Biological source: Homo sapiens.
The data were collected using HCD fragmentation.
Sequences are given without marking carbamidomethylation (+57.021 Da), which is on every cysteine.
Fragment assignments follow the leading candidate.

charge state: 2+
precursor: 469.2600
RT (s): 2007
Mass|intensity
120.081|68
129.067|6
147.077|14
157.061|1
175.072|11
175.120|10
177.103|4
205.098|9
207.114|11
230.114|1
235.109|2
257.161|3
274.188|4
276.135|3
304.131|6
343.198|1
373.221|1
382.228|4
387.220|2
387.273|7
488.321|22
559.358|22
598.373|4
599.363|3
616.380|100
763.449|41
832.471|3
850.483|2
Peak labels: y1+ (175.120), y2+ (274.188), y3+ (387.273), y4+ (488.321), y5+ (559.358), y6+ (616.380), y7+ (763.449), y7++ (382.228), y8+ (850.483), b2+ (175.072), y2-NH3+ (257.161), y6-H2O+ (598.373), y7-H2O++ (373.221), y8-H2O+ (832.471), b2-H2O+ (157.061), b3-H2O+ (304.131), a2+ (147.077), int GA (129.067), int FG-CO (177.103), int FG (205.098), int SF-CO (207.114), int GAT (230.114), int SF (235.109), int FGA (276.135), int GATL (343.198), imm. F (120.081)
Possible sequences:
- SSFGATLVR - high
PTMs: none | Molecular formula: C41H68N12O13 | Theoretical neutral mass: 936.5029 Da | Mass error: +2.7 ppm | Backbone bonds with an ion: 8 of 8 | Protein's organism: Homo sapiens | Neutral mass: 936.505 Da | Order taken from the database: none